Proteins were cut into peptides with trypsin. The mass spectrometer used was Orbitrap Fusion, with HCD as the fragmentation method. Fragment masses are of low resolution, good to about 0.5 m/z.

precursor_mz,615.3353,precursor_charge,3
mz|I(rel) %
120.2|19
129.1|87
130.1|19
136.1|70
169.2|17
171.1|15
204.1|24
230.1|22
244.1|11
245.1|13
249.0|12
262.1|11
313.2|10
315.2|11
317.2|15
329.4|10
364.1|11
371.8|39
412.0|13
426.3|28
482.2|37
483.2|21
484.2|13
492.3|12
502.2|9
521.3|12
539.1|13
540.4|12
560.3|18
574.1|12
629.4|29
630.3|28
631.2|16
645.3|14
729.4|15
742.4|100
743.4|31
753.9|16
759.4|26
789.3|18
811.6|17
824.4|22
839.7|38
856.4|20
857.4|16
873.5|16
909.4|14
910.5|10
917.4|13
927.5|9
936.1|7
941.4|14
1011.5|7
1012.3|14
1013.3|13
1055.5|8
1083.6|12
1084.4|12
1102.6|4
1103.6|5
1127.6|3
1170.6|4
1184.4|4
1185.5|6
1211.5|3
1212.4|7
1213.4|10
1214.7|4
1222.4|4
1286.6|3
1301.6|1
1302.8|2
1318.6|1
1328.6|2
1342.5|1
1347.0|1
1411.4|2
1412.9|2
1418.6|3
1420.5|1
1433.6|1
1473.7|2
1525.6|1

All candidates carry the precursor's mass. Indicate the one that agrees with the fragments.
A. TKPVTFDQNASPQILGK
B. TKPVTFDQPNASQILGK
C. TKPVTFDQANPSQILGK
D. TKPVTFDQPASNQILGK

C. Matched b and y ions: 15 for A, 13 for B, 17 for C and 12 for D.

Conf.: secure
Peaks accounted for: y7 742.4, y1-H2O 129.1, y7++ 371.8, y7 isotope 743.4, b4 426.3, y14++ 759.4, y2 204.1, b2 230.1, y8 856.4, b7 789.3, y3 317.2, y6 645.3, b8 917.4, y5-H2O 540.4, y9 927.5, y10 1055.5, y11 1170.6, b10 1102.6, y13 1418.6, b12 1286.6